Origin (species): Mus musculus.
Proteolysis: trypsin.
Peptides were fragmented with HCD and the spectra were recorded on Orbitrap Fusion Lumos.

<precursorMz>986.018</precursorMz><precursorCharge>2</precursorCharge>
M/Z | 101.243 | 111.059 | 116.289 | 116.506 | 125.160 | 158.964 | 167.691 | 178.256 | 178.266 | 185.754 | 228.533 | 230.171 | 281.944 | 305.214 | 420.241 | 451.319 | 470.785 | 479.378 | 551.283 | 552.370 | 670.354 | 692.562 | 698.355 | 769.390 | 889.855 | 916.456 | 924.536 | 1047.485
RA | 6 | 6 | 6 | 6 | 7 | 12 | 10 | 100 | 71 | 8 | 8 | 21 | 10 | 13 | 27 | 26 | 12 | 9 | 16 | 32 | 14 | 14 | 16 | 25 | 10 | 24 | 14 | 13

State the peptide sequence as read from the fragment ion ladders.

Precursor at m/z 986.018 and 2+, hence neutral mass 1970.021 Da.

Starting from water plus a proton (19.018), the y series reads from the C-terminus:
y1 451.319: +432.301 = K(+304.21)
y2 552.370: +101.051 = T
y 924.536: +372.166 = tentatively W + W
Whole peptide (MH+) minus the last y ion: 1046.49 = residues not identified by this step

b ions, from the N-terminus, starting at a proton (1.007):
b1 420.241: +419.234 = D with the terminal +304.21
b2 551.283: +131.042 = M
b3 698.355: +147.072 = F
b4 769.390: +71.035 = A
b5 916.456: +147.066 = F
b6 1047.485: +131.029 = M

Result: [+304.2071]-DMFAFM(372.166 Da)TK[+304.2071], incomplete where a mass is shown.

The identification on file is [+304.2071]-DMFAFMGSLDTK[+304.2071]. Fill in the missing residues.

372.166 = GSLD (calculated 372.164)
Its calculated mass is 1970.014 Da, and the precursor gives 1970.021.

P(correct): 99%
Fragment assignments: [(305.21, "intact tag"), (420.24, "b1+"), (451.32, "y1+"), (551.28, "b2+"), (552.37, "y2+"), (670.35, "a3+"), (698.36, "b3+"), (769.39, "b4+"), (916.46, "b5+"), (924.54, "y6+"), (1047.49, "b6+")]